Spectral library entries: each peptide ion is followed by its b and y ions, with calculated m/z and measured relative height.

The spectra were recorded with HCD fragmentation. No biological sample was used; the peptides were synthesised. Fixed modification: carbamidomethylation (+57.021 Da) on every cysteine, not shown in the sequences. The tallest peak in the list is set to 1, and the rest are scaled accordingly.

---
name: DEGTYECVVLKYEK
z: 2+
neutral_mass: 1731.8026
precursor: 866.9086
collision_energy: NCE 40
mz_array: [147.113,245.077,276.155,302.098,403.146,439.219,519.786,567.314,680.398,779.466,878.535,1038.565,1167.608]
intensity_array: [0.35,1.00,0.21,0.43,0.14,0.54,0.03,0.42,0.28,0.16,0.09,0.11,0.06]
label: ["y1","b2","y2","b3","b4","y3","y8^2","y4","y5","y6","y7","y8","y9"]

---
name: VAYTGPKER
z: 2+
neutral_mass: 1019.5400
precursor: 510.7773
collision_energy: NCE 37
mz_array: [171.113,175.119,265.158,293.669,304.162,334.176,344.193,425.725,432.257,461.243,529.309,586.331,687.378,850.442,921.479]
intensity_array: [0.35,0.45,0.10,0.25,0.05,0.05,0.46,0.40,0.04,0.36,0.29,0.83,1.00,0.76,0.28]
label: ["b2","y1","y4^2","y5^2","y2","b3","y6^2","y7^2","y3","y8^2","y4","y5","y6","y7","y8"]

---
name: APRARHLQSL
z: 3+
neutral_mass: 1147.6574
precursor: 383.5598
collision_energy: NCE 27
mz_array: [110.071,132.102,219.134,276.672,345.201,401.743,465.773,509.289,539.317,552.336]
intensity_array: [0.05,0.29,0.27,0.04,0.32,0.50,1.00,0.62,0.04,0.07]
label: ["immonium H","y1","y2","b5^2","b6^2","b7^2","b8^2","b9^2","y9^2","b5"]

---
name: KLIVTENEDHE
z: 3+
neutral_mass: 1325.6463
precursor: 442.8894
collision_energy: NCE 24
mz_array: [148.060,242.186,278.197,285.119,322.120,355.270,386.641,400.146,437.165,454.339,486.699,529.189,555.386,643.232,684.429,772.274,798.472,873.322]
intensity_array: [0.22,0.08,0.06,0.19,0.18,0.52,0.03,0.34,0.07,1.00,0.03,0.32,0.39,0.98,0.21,0.27,0.04,0.06]
label: ["y1","b2","b5^2","y2","y5^2","b3","y6^2","y3","y7^2","b4","y8^2","y4","b5","y5","b6","y6","b7","y7"]

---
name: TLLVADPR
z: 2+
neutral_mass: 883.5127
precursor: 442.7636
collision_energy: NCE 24
mz_array: [175.119,215.139,272.172,328.223,335.698,427.292,458.236,498.329,557.304,613.356,670.388]
intensity_array: [0.04,0.69,0.52,0.17,0.04,0.04,0.26,0.02,0.38,0.03,1.00]
label: ["y1","b2","y2","b3","y6^2","b4","y4","b5","y5","b6","y6"]

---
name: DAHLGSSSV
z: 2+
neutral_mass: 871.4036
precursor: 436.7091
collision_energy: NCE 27
mz_array: [118.086,187.071,205.118,291.138,292.150,324.130,334.654,378.170,436.204,437.214,494.236,581.268,668.300,686.347,755.332]
intensity_array: [1.00,0.01,0.61,0.03,0.02,0.62,0.01,0.02,0.03,0.45,0.30,0.47,0.31,0.02,0.38]
label: ["y1","b2","y2","b6^2","y3","b3","b7^2","b8^2","y5","b4","b5","b6","b7","y7","b8"]

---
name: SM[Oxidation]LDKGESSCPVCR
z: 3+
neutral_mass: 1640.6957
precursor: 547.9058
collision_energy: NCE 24
mz_array: [175.119,235.075,266.139,335.150,346.154,348.159,389.670,432.692,433.186,434.218,476.208,531.271,556.223,647.779,691.301,704.321,777.345,778.333,864.377,865.365,951.409,1111.439]
intensity_array: [0.02,0.15,0.25,0.04,0.10,0.04,0.02,0.04,0.05,0.03,0.06,1.00,0.08,0.11,0.16,0.50,0.08,0.09,0.08,0.03,0.11,0.06]
label: ["y1","b2","y4^2","y2","y5^2","b3","y6^2","b8^2","y7^2","y3","b9^2","y4","b10^2","y11^2","y5","y12^2","b7","y6","b8","y7","b9","b10"]

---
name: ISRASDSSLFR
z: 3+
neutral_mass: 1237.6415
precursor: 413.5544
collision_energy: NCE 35
mz_array: [175.119,201.123,322.187,435.271,515.294,519.770,522.303,563.286,609.336,630.321,717.353,724.362,804.385,811.394,882.432]
intensity_array: [0.39,0.14,0.41,0.26,0.05,0.09,0.25,1.00,0.21,0.24,0.07,0.04,0.08,0.05,0.04]
label: ["y1","b2","y2","y3","b5","y9^2","y4","y10^2","y5","b6","b7","y6","b8","y7","y8"]